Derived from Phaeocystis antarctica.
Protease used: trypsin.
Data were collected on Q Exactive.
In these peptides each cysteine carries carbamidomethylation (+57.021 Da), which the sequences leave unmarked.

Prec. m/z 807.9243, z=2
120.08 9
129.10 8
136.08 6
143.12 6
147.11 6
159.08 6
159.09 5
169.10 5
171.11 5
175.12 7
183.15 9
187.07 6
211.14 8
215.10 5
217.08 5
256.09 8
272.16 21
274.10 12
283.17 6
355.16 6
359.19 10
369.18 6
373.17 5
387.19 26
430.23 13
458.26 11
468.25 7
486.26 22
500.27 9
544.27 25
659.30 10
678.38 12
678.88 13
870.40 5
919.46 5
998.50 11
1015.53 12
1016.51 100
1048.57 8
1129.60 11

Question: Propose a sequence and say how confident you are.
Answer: VDTGLIPLFN(deam)GGPGEK
Probability correct: 99%
Alternatives: nothing close

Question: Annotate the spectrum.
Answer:
Imm-F: 120.08
y(1)-H2O: 129.10
int(GL-CO): 143.12
y(1): 147.11
int(TG): 159.08
int(GL): 171.11
int(IP-CO): 183.15
int(GE): 187.07
int(IP): 211.14
b(2): 215.10
int(DT): 217.08
int(DTG-H2O): 256.09
int(TGL): 272.16
int(DTG): 274.10
b(4)-H2O: 355.16
b(4): 373.17
int(DTGL): 387.19
y(4): 430.23
a(5): 458.26
b(5)-H2O: 468.25
b(5): 486.26
y(6): 544.27
y(7): 659.30
b(7)-H2O: 678.38
y(9): 919.46
y(10)-H2O: 998.50
y(10): 1016.51

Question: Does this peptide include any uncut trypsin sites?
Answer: Zero.

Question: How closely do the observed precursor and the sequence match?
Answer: The calculated m/z equals 807.9223; accordingly, the error equals +2.5 ppm.

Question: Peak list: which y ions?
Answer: y1, y4, y6, y7, y9 and y10.

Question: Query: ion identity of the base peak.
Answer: For m/z 1016.51, the assignment is y(10): the last 10 residues (PLFNGGPGEK), charge 1+.